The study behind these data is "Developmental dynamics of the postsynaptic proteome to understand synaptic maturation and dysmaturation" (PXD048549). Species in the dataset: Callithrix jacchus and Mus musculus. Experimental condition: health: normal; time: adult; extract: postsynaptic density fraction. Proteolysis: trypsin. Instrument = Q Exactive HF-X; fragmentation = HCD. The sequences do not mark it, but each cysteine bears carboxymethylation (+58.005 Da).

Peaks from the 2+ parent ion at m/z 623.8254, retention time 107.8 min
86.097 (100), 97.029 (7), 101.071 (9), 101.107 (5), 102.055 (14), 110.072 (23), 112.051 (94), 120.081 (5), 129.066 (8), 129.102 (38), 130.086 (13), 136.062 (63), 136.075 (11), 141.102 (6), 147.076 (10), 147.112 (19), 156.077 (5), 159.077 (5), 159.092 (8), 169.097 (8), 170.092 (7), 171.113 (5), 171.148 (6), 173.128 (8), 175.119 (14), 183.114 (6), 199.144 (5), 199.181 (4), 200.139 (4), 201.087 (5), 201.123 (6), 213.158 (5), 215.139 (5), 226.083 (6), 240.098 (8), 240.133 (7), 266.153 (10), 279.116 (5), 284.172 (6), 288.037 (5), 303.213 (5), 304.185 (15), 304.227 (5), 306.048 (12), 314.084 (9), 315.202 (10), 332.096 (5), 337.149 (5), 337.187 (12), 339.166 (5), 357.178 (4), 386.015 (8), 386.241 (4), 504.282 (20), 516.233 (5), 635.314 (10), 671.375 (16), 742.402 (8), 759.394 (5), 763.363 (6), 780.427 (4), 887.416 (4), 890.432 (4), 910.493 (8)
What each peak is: {"y1 +K": 147.112, "y3 +PA": 315.202, "y4 +A": 386.241, "y7 +PTS": 671.375, "y8 +A": 742.402, "y10 +PA": 910.493, "y11++ +P": 504.282, "b2 +[-17.0265]-QQ": 240.098, "b3 +P": 337.149, "y1-H2O": 129.102, "y1-NH3": 130.086, "y2-H2O": 200.139, "y2-NH3": 201.123, "imm Q": 101.071, "imm K": 101.107}
Peptide call: [-17.0265]-QQPPAAPTSAPAK (near certain)
Mods: cyclisation to pyroglutamate on the N-terminus
Elemental formula: C55H87N15O18
Intensity explained: 22%
Backbone bonds with an ion: 7 of 12
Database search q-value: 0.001
Source protein: Cell cycle exit and neuronal differentiation 1 (CEND1, F6RVN1)
Taxon: Callithrix jacchus
Precursor neutral mass: 1245.636 Da
Order not fixed by the main ion series: Q1-Q2, P4-A5, P7-S9, P11-A12